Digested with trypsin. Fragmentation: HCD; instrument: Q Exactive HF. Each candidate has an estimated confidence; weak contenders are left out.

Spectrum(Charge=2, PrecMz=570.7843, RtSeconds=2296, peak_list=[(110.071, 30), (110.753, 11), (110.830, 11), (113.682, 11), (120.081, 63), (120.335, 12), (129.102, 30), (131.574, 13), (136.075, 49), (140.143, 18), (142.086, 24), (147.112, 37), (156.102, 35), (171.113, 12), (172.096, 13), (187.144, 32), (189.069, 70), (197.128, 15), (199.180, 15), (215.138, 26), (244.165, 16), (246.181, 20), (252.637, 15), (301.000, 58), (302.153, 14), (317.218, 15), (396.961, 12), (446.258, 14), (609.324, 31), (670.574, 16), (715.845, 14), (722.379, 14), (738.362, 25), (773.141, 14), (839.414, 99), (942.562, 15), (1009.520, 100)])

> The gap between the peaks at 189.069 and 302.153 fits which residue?
Peak-to-peak difference 113.084; matches leucine or isoleucine (L/I), residue mass 113.084.

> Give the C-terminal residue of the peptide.
Lysine, symbol K.

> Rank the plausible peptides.
MGLTEYEAVK
Chance of being right: 0.99
Other candidates: none

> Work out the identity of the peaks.
y9 1009.520, y7 839.414, b2 189.069, immonium Y 136.075, y1 147.112, int(LT-28) 187.144, y5 609.324, y1-18 129.102, int(LT) 215.138, y6 738.362, y2 246.181, y3 317.218, int(LT-18) 197.128, y4 446.258, b3 302.153, int(GL) 171.113

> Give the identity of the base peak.
The identity of the m/z 1009.520 peak is y9: the last 9 residues (GLTEYEAVK), charge 1+.

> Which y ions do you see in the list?
y1, y2, y3, y4, y5, y6, y7 and y9.